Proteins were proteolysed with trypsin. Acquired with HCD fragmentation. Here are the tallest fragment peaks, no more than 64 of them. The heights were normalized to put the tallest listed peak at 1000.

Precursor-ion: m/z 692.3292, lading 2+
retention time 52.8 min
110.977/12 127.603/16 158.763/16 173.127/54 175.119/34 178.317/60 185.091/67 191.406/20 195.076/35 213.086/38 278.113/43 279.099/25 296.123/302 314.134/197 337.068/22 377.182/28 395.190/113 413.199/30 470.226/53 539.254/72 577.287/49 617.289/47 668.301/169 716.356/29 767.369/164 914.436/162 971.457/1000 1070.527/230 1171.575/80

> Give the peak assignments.
175.119 y(1), 539.254 y(4), 668.301 y(5), 767.369 y(6), 914.436 y(7), 971.457 y(8), 1070.527 y(9), 1171.575 y(10), 213.086 b(2), 314.134 b(3), 413.199 b(4), 470.226 b(5), 617.289 b(6), 716.356 b(7), 577.287 y(10)-H2O(2+), 195.076 b(2)-H2O, 296.123 b(3)-H2O, 395.190 b(4)-H2O, 185.091 a(2), 278.113 int YN

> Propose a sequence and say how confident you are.
DPTVGFVEYNSR
Certainty: 99%

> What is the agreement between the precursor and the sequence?
theoretical_mz=692.3306; error=-2.0 ppm.

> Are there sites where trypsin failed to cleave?
No, none.

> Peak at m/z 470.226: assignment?
The signal at m/z 470.226 is annotated b(5): the first 5 residues (DPTVG), charge 1+.